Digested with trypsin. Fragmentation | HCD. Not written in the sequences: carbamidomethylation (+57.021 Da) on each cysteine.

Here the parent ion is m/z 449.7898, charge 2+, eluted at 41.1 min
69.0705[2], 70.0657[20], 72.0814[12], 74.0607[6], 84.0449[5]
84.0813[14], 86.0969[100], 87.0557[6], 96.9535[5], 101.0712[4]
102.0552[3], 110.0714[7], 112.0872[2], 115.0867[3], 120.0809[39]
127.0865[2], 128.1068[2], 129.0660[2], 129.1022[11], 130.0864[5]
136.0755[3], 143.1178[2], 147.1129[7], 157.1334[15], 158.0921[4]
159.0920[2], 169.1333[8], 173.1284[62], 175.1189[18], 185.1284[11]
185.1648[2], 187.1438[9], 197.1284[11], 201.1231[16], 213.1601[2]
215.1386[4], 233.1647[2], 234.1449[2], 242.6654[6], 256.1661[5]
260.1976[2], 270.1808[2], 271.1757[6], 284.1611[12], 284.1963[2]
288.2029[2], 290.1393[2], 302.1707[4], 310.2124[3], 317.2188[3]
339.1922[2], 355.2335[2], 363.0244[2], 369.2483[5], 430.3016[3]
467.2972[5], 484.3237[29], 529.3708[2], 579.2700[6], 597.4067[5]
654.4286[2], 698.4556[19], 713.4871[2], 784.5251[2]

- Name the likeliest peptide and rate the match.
  TISLPVLR
Assignment confidence: 95%
Not ruled out: none in contention

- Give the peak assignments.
  y1 +R at 175.1189, y2 +L at 288.2029, y4 +PV at 484.3237, y4(2+) at 242.6654, y5 +L at 597.4067, b2 +TI at 215.1386, b3 +S at 302.1707, y1-NH3 at 158.0921, y2-NH3 at 271.1757, y4-NH3 at 467.2972, b2-H2O at 197.1284, b3-H2O at 284.1611, a1 at 74.0607, a2 at 187.1438, internal IS-CO at 173.1284, internal VL-CO at 185.1648, internal IS at 201.1231, internal VL at 213.1601, internal LPV at 310.2124, imm(P) at 70.0657, imm(V) at 72.0814, imm(L/I) at 86.0969, imm(R-NH3) at 112.0872

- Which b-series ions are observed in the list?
  b2 and b3.

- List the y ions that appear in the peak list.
  y1, y2, y4 and y5.